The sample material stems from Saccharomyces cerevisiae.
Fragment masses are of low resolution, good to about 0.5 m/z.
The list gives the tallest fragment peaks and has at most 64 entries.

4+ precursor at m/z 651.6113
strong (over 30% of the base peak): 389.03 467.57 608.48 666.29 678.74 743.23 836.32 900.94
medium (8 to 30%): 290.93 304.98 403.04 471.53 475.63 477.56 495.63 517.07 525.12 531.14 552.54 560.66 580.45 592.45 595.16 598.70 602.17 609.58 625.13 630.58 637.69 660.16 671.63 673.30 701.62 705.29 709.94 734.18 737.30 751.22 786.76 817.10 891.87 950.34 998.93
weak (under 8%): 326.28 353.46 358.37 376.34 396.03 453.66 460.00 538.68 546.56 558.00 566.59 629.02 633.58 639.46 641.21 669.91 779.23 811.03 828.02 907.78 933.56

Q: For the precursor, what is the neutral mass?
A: 2602.416 Da. Working: subtract the proton mass 1.00728 from the m/z, then multiply by 4.

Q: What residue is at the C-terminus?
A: That is lysine (K).

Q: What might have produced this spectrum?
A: (tmt)-QLHPVEWEC(cam)FVK(tmt)DTK(tmt)
P(correct): 99%
Lower-ranked matches: n/a

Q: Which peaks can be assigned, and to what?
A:
ion	m/z
y10^2	900.94
b3	608.48
y9^2	836.32
y7^2	678.74
y12^3	666.29
y8^2	743.23
b6^2	467.57
b8^2	625.13
b5^2	403.04
y4^2	475.63
y6^2	598.70
y2	477.56
y5^2	525.12
b2	471.53
b3 iso1	609.58
y12^2	998.93
b7^2	560.66
a3	580.45
b3^2	304.98
y11^2	950.34
b9^2	705.29
y3	592.45
b1	358.37
y1	376.34
b4^2	353.46
y9^3	558.00
b6	933.56

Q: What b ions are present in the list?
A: b1, b2, b3, b4, b5, b6, b7, b8 and b9.

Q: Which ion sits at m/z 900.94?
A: Peak m/z 900.94 -> y10^2: the last 10 residues (EWECFVKDTK), charge 2+.

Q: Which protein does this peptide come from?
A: 1,3-beta-glucan synthase component FKS1 (FKS1, P38631), residues 878 to 892.